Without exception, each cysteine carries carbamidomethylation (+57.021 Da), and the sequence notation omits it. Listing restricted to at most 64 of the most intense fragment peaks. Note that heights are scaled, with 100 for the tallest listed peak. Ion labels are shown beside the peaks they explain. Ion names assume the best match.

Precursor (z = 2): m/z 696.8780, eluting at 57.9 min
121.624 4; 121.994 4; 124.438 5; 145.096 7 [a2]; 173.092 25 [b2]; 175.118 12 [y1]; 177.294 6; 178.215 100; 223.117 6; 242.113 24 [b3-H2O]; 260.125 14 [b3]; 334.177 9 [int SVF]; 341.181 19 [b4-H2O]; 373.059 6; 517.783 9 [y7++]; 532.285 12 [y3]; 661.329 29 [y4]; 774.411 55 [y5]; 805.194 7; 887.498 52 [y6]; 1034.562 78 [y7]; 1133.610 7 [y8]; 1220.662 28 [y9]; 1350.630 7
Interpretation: TASVFLLEK[GG]DR
Est. probability: 99%
Runners-up: none found
Molecular formula: C61H101N17O20
Monoisotopic mass: 1391.7409 Da
Precursor mass error: +0.4 ppm
Matched intensity: 72%
From protein: THO complex subunit 3 (THOC3, Q96J01)
Protein positions: 78-88
Measured neutral mass: 1391.741 Da
Residues whose order the peaks leave open: T1-A2, K9-D10

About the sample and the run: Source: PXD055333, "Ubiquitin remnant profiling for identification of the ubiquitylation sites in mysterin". The sample was taken from Homo sapiens. Experimental condition: strain: HEK293T; material: cells; genotype: mysterin RING finger and RZ finger mutant (H4014N/H4509A) overexpression; extract: K-ε-GG ubiquitin remnant peptide enrichment. Protease used: trypsin. Instrument = Orbitrap Fusion Lumos; fragmentation = HCD.